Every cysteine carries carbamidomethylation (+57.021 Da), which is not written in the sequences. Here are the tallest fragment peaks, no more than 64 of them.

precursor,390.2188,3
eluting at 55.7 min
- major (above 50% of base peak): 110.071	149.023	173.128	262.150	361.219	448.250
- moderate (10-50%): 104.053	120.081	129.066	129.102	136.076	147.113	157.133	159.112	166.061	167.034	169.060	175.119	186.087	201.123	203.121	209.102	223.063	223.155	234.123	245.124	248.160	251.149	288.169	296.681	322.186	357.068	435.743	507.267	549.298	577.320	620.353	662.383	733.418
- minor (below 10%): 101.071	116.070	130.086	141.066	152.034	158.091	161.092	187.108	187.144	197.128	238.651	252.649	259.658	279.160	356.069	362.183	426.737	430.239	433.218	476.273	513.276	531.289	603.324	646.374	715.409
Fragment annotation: y1 = 175.119; y2 = 262.150; y3 = 361.219; y4 = 448.250; y5 = 549.298; y6 = 662.383; y7 = 733.418; y8++ = 435.743; b2 = 186.087; b5 = 507.267; b6 = 620.353; y2-NH3 = 245.124; y4-H2O = 430.239; y5-H2O = 531.289; y7-H2O = 715.409; y8-H2O++ = 426.737; b2-NH3 = 169.060; b6-NH3 = 603.324; a2 = 158.091; internal SV-CO = 159.112; internal SV = 187.108; internal HA = 209.102; internal LH-CO = 223.155; internal LH = 251.149; internal LHA = 322.186; immonium Q = 101.071; immonium H = 110.071
Hits:
1) GQLHALTSVSR - 99%
PTMs: none
Elemental formula: C49H85N17O16
Calculated monoisotopic mass: 1167.6360 Da
Precursor mass error: -1.2 ppm
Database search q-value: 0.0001
Neutral mass: 1167.635 Da

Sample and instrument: The study covers Homo sapiens and Mus musculus. Sample details: material: heart; time: neonatal (postnatal day 1); extract: mitochondria-enriched protein extract. Enzymatic digestion was performed using trypsin. The instrument in this experiment was Q Exactive.